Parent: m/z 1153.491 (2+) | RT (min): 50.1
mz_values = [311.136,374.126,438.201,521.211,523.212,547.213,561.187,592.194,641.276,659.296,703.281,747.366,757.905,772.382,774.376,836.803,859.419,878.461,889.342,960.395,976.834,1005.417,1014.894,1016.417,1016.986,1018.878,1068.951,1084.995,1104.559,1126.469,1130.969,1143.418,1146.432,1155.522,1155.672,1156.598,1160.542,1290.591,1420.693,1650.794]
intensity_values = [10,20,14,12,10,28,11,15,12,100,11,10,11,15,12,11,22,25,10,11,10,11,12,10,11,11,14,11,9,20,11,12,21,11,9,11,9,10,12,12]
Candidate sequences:
- AVESC[Carbamidomethyl]PDEEEGPFSLPEEER | very likely
PTMs: carbamidomethylation on C5
Monoisotopic mass: 2304.9692 Da
Matched intensity: 36%
Cleavages seen: 6 of 19
Source protein: Rho guanine nucleotide exchange factor 18 (ARHGEF18, Q6ZSZ5)
Protein's organism: Homo sapiens
Observed mass: 2304.967 Da
Order not fixed by the main ion series: A1-S4, P6-E10, G11-F13, P16-R20
Peak labels: 659.296 = y5, 547.213 = b5, 859.419 = y7, 1146.432 = b10, 772.382 = y6, 641.276 = y5-H2O, 960.395 = y16++, 1160.542 = y10

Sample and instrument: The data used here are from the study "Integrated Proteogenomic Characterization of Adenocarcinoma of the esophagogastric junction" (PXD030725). Organism: Homo sapiens. The sample: material: esophagogastric junction tissue. enzyme=trypsin. Spectra were acquired on autoflex.